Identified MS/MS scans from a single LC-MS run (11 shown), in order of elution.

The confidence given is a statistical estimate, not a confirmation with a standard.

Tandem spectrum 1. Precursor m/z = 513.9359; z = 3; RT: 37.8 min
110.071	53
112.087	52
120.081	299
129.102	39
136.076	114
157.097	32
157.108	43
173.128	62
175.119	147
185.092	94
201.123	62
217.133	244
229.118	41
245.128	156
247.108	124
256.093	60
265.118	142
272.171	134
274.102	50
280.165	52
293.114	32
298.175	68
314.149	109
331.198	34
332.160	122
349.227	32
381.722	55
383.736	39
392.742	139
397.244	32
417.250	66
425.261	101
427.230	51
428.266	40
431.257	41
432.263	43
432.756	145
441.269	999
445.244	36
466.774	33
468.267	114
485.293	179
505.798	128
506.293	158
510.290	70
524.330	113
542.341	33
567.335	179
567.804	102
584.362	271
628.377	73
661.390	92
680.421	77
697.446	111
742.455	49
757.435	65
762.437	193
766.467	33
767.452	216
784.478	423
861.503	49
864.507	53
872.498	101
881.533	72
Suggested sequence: EYIDSAVTHVHLR
Assignment confidence: 99%
Alternative assignments: none in contention
Fragment ions: {"175.119": "y1 +R", "425.261": "y3 +HL", "524.330": "y4 +V", "661.390": "y5 +H", "331.198": "y5 2+", "762.437": "y6 +T", "381.722": "y6 2+", "861.503": "y7 +V", "431.257": "y7 2+", "466.774": "y8 2+ +A", "510.290": "y9 2+ +S", "567.804": "y10 2+ +D", "293.114": "b2 +EY", "157.108": "y1-H2O", "265.118": "a2", "110.071": "Imm-H", "112.087": "Imm-R-NH3", "136.076": "Imm-Y"}

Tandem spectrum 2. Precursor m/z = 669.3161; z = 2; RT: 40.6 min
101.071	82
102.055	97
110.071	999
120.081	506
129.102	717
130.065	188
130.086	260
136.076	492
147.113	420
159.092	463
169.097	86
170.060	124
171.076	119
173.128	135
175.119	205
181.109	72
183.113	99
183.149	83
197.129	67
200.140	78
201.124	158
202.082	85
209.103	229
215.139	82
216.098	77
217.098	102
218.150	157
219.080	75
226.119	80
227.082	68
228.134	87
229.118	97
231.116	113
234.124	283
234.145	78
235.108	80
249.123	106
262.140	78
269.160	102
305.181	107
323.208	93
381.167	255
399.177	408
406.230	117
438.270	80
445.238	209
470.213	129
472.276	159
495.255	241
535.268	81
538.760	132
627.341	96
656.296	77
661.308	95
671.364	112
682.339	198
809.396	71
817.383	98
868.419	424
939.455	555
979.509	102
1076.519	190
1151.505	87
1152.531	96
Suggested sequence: NFHAWFETSAK
Assignment confidence: 99%
Alternative assignments: none in contention
Fragment ions: {"147.113": "y1 +K", "218.150": "y2 +A", "305.181": "y3 +S", "406.230": "y4 +T", "535.268": "y5 +E", "682.339": "y6 +F", "868.419": "y7 +W", "939.455": "y8 +A", "1076.519": "y9 +H", "538.760": "y9 2+", "399.177": "b3 +NFH", "470.213": "b4 +A", "656.296": "b5 +W", "129.102": "y1-H2O", "130.086": "y1-NH3", "200.140": "y2-H2O", "201.124": "y2-NH3", "381.167": "b3-H2O", "234.124": "a2", "181.109": "int. HA-CO", "209.103": "int. HA", "102.055": "Imm-E", "110.071": "Imm-H", "120.081": "Imm-F", "159.092": "Imm-W"}

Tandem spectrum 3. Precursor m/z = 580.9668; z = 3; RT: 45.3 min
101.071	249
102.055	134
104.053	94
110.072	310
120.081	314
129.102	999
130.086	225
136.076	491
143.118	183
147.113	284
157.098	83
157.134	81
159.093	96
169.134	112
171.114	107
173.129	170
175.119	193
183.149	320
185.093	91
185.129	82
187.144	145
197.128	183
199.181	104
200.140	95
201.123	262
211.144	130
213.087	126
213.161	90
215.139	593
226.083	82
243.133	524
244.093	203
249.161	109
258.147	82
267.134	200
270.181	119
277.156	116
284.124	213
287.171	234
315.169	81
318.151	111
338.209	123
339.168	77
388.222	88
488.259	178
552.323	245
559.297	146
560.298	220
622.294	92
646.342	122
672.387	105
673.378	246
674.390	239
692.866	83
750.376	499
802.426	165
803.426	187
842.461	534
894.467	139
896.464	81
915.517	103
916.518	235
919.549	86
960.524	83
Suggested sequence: QDLPDAMKPVEIQEK
Assignment confidence: 90%
Alternative assignments: none in contention
Fragment ions: {"147.113": "y1 +K", "646.342": "y5", "842.461": "y7 +PV", "692.866": "y12 2+", "244.093": "b2 +QD", "129.102": "y1-H2O", "130.086": "y1-NH3", "258.147": "y2-H2O", "226.083": "b2-H2O", "339.168": "b3-H2O", "101.071": "a1", "102.055": "Imm-E", "104.053": "Imm-M"}

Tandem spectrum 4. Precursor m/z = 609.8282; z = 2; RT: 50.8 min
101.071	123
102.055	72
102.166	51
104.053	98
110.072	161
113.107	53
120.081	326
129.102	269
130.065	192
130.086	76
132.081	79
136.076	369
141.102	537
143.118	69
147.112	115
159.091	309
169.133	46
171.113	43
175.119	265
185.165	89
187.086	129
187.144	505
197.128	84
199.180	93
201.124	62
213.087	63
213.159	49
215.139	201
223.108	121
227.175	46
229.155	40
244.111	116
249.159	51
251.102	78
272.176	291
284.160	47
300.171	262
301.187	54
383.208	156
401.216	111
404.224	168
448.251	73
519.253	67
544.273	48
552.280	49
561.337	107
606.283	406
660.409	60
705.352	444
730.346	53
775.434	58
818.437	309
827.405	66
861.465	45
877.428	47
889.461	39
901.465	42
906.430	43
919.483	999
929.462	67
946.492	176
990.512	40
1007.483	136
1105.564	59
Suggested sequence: IWTLVSDQTR
Assignment confidence: 99%
Alternative assignments: none in contention
Fragment ions: {"175.119": "y1 +R", "404.224": "y3 +QT", "519.253": "y4 +D", "606.283": "y5 +S", "705.352": "y6 +V", "818.437": "y7 +L", "919.483": "y8 +T", "1105.564": "y9 +W", "300.171": "b2 +IW", "401.216": "b3 +T", "901.465": "y8-H2O", "383.208": "b3-H2O", "272.176": "a2", "185.165": "int. LV-CO", "187.144": "int. TL-CO", "197.128": "int. TL-H2O", "213.159": "int. LV", "215.139": "int. TL", "101.071": "Imm-Q", "159.091": "Imm-W"}

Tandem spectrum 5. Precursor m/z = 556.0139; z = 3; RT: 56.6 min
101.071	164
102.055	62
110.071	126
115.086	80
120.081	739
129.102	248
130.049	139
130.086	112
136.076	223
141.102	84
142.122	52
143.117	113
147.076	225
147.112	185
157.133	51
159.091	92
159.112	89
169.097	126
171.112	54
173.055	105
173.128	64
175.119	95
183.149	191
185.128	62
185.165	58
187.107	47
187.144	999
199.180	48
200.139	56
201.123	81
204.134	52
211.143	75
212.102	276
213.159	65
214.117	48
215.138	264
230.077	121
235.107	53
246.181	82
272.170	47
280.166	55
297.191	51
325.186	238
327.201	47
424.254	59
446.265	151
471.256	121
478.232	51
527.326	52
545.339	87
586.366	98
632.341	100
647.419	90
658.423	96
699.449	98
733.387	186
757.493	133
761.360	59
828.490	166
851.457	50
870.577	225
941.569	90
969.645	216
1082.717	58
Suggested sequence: TLASPNIVIVLVGNKK
Assignment confidence: 99%
Alternative assignments: none in contention
Fragment ions: {"147.112": "y1 +K", "446.265": "y4 +GNK", "545.339": "y5 +V", "658.423": "y6 +L", "757.493": "y7 +V", "870.577": "y8 +I", "969.645": "y9 +V", "1082.717": "y10 +I", "647.419": "y12 2+ +PN", "215.138": "b2 +TL", "129.102": "y1-H2O", "130.086": "y1-NH3", "187.144": "a2", "325.186": "int. PNI", "327.201": "int. NIV", "424.254": "int. PNIV"}

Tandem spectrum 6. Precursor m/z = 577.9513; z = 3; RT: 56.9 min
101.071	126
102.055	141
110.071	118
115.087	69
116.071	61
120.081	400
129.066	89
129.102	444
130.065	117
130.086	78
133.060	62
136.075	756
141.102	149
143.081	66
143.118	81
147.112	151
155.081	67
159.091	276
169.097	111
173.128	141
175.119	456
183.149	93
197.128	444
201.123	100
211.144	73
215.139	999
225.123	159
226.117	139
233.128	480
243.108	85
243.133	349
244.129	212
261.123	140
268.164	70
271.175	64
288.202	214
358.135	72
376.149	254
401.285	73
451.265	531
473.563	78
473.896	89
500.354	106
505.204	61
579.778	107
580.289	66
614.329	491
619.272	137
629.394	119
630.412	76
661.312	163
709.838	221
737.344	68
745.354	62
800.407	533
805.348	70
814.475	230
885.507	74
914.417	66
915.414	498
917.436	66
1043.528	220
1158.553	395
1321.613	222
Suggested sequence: ELAPYDKDWYYIR
Assignment confidence: 99%
Alternative assignments: none in contention
Fragment ions: {"175.119": "y1 +R", "288.202": "y2 +I", "451.265": "y3 +Y", "614.329": "y4 +Y", "800.407": "y5 +W", "1043.528": "y7 +KD", "1158.553": "y8 +D", "579.778": "y8 2+", "1321.613": "y9 +Y", "661.312": "y9 2+", "709.838": "y10 2+ +P", "473.563": "y10 3+", "745.354": "y11 2+ +A", "243.133": "b2 +EL", "271.175": "y2-NH3", "225.123": "b2-H2O", "914.417": "b8-H2O", "915.414": "b8-NH3", "102.055": "a1", "215.139": "a2", "141.102": "int. AP-CO", "169.097": "int. AP", "233.128": "int. PY-CO", "244.129": "int. DK", "261.123": "int. PY", "376.149": "int. PYD", "619.272": "int. PYDKD", "805.348": "int. PYDKDW", "136.075": "Imm-Y", "159.091": "Imm-W", "473.896": "y10 3+ M+1"}

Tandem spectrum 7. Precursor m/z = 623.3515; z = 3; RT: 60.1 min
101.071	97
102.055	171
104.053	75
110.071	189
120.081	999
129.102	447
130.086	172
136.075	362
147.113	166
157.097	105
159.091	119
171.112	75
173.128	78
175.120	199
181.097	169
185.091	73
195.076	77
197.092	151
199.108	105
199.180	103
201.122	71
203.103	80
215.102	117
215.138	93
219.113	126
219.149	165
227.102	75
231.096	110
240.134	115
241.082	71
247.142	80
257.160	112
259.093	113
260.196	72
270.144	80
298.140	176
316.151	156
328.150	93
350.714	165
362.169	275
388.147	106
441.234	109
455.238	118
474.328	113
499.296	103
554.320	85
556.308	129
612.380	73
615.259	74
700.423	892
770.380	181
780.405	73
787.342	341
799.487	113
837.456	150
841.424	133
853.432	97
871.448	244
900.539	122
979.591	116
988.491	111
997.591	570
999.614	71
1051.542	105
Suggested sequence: [+42.0106]-ATTGEQKLPTVPETLLK
Assignment confidence: 99%
Alternative assignments: none in contention
Fragment ions: {"147.113": "y1 +K", "260.196": "y2 +L", "474.328": "y4 +TL", "700.423": "y6 +PE", "350.714": "y6 2+", "799.487": "y7 +V", "900.539": "y8 +T", "997.591": "y9 +P", "499.296": "y9 2+", "215.102": "b2 +[+42.0106]-AT", "316.151": "b3 +T", "871.448": "b8", "129.102": "y1-H2O", "130.086": "y1-NH3", "197.092": "b2-H2O", "298.140": "b3-H2O", "853.432": "b8-H2O", "1051.542": "b10-H2O", "328.150": "int. PET", "441.234": "int. PETL", "554.320": "int. PETLL", "101.071": "Imm-Q", "102.055": "Imm-E"}

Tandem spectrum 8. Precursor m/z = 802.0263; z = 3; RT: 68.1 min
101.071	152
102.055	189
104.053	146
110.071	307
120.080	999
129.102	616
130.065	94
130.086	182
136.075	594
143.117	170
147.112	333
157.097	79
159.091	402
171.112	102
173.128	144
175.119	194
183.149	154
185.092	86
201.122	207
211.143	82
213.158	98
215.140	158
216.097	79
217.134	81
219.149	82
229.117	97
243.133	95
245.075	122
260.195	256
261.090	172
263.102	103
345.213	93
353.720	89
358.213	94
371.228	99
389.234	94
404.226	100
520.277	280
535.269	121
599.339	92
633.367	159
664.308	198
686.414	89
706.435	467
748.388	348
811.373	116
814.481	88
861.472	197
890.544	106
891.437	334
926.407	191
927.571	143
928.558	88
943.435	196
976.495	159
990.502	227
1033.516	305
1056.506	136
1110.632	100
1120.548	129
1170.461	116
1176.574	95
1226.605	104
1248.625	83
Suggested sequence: KQFMEFDEDNSGDIDIMELK
Assignment confidence: 99%
Alternative assignments: none in contention
Fragment ions: {"147.112": "y1 +K", "260.195": "y2 +L", "389.234": "y3 +E", "520.277": "y4 +M", "633.367": "y5 +I", "748.388": "y6 +D", "861.472": "y7 +I", "976.495": "y8 +D", "1033.516": "y9 +G", "1120.548": "y10 +S", "404.226": "b3 +KQF", "535.269": "b4 +M", "664.308": "b5 +E", "811.373": "b6 +F", "926.407": "b7 +D", "1170.461": "b9 +ED", "129.102": "y1-H2O", "130.086": "y1-NH3", "371.228": "y3-H2O", "120.080": "b2-H2O 2+", "101.071": "Imm-Q", "102.055": "Imm-E", "104.053": "Imm-M"}

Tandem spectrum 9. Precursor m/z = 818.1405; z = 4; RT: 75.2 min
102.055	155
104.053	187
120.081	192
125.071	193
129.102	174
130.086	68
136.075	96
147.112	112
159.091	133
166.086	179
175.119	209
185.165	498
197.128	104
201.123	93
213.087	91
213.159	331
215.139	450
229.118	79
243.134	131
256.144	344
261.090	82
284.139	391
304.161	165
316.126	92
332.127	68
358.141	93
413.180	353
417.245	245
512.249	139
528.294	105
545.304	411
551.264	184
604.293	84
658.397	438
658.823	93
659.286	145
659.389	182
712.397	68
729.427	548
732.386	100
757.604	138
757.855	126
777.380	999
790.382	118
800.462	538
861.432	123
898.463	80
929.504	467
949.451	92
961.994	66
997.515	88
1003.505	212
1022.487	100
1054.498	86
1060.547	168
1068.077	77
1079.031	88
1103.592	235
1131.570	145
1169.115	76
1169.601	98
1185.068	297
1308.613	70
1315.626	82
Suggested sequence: ELPWEVM[+15.9949]PDLFFYRDPEEVEKEEQAK
Assignment confidence: 85%
Alternative assignments: none in contention
Fragment ions: {"147.112": "y1 +K", "604.293": "y5", "732.386": "y6 +K", "861.432": "y7 +E", "1315.626": "y11", "1022.487": "y16 2+", "1079.031": "y17 2+ +L", "1185.068": "y19 2+ +PD", "790.382": "y19 3+", "757.604": "y24 4+", "243.134": "b2 +EL", "129.102": "y1-H2O", "130.086": "y1-NH3", "201.123": "y2-NH3", "102.055": "a1", "215.139": "a2", "413.180": "int. PWE", "512.249": "int. PWEV", "659.286": "int. PWEVM[+15.9949]", "104.053": "Imm-M", "120.081": "Imm-F", "136.075": "Imm-Y", "159.091": "Imm-W", "757.855": "y24 4+ M+1"}

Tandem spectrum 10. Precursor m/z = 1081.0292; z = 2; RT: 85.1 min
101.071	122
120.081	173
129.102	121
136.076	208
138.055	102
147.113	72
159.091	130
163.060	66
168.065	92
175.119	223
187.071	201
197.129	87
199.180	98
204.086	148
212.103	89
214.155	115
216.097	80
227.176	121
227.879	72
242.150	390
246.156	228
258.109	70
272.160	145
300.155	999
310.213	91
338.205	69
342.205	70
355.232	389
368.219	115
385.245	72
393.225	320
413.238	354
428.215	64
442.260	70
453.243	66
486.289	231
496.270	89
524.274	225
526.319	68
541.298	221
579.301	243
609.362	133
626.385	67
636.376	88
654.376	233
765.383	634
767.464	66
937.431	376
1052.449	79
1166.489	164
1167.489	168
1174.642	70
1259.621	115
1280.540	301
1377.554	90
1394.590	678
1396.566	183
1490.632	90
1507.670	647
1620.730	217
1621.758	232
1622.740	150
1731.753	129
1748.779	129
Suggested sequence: GEILQIINNNDGDWWFAR
Assignment confidence: 99%
Alternative assignments: none in contention
Fragment ions: {"175.119": "y1 +R", "246.156": "y2 +A", "393.225": "y3 +F", "579.301": "y4 +W", "765.383": "y5 +W", "937.431": "y7 +GD", "1052.449": "y8 +D", "1166.489": "y9 +N", "1280.540": "y10 +N", "1394.590": "y11 +N", "1507.670": "y12 +I", "187.071": "b2 +GE", "300.155": "b3 +I", "413.238": "b4 +L", "541.298": "b5 +Q", "654.376": "b6 +I", "767.464": "b7 +I", "1377.554": "y11-NH3", "1490.632": "y12-NH3", "524.274": "b5-NH3", "636.376": "b6-H2O", "272.160": "a3", "385.245": "a4", "626.385": "a6", "199.180": "int. IL-CO", "214.155": "int. LQ-CO", "227.176": "int. IL", "242.150": "int. LQ", "355.232": "int. ILQ", "101.071": "Imm-Q", "120.081": "Imm-F", "159.091": "Imm-W", "1167.489": "y9 M+1"}

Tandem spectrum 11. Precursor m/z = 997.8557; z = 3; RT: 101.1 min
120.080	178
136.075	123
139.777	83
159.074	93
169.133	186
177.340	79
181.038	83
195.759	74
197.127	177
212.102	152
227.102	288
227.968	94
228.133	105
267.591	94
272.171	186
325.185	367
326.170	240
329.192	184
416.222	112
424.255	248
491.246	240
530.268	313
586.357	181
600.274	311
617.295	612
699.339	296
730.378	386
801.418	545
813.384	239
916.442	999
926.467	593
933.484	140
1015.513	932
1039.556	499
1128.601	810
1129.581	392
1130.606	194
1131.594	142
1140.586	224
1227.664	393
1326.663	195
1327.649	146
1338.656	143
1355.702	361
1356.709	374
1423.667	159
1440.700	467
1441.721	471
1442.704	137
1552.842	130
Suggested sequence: HSFEVVNLLTGENPVQVLVDAISNSGPR
Assignment confidence: 99%
Alternative assignments: none in contention
Fragment ions: {"272.171": "y2 +PR", "329.192": "y3 +G", "416.222": "y4 +S", "530.268": "y5 +N", "617.295": "y6 +S", "730.378": "y7 +I", "801.418": "y8 +A", "916.442": "y9 +D", "1015.513": "y10 +V", "1128.601": "y11 +L", "1227.664": "y12 +V", "1355.702": "y13 +Q", "600.274": "b5", "699.339": "b6 +V", "813.384": "b7 +N", "926.467": "b8 +L", "1039.556": "b9 +L", "1140.586": "b10 +T", "1326.663": "b12 +GE", "1440.700": "b13 +N", "1131.594": "b21 2+", "1423.667": "b13-NH3", "159.074": "int. TG", "169.133": "int. PV-CO", "197.127": "int. PV", "212.102": "int. NP", "228.133": "int. NL", "325.185": "int. PVQ", "424.255": "int. PVQV", "120.080": "Imm-F", "1356.709": "y13 M+1"}

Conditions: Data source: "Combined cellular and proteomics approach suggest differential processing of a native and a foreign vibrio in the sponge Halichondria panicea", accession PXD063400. Sample details: organism: Halichondria panicea; material: dissociated sponge cells. The proteins were cleaved with trypsin. These are HCD spectra acquired on Q Exactive Plus.